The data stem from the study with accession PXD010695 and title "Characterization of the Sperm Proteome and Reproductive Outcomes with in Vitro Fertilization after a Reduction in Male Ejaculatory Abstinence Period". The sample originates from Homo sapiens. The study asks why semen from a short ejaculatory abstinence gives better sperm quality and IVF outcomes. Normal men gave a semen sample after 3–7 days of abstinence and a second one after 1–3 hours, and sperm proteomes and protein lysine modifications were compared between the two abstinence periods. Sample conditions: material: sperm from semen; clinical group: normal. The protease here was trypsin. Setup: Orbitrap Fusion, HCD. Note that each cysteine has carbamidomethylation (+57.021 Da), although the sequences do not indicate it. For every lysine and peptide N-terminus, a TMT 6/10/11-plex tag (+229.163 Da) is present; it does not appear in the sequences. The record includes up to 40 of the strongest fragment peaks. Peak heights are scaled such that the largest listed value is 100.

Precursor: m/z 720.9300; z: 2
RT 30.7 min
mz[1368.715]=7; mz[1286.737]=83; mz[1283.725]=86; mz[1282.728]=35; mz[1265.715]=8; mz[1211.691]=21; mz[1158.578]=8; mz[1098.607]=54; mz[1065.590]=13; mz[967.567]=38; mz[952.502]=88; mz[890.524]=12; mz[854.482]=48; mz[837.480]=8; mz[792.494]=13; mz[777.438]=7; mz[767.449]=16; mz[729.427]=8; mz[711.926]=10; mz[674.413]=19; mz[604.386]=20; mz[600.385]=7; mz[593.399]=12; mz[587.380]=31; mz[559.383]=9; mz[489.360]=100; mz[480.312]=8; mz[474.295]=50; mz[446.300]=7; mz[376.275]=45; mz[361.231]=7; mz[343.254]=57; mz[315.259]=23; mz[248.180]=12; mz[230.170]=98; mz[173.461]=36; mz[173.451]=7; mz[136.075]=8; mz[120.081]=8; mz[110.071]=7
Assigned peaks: y1+ (376.275), y2+ (489.360), y3+ (604.386), y4+ (767.449), y5+ (854.482), y6+ (967.567), y7+ (1098.607), b1+ (343.254), b2+ (474.295), b3+ (587.380), b4+ (674.413), b5+ (837.480), b6+ (952.502), b7+ (1065.590), a1+ (315.259), a2+ (446.300), a3+ (559.383), p-H2O++ (711.926), Y immonium (136.075), tag ion (230.170)
Putative peptide: LMLSYDLK (prob. 99%)
Modifications: only the fixed ones
Intensity explained: 65%
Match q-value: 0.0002
Organism: Homo sapiens
Order taken from the database: none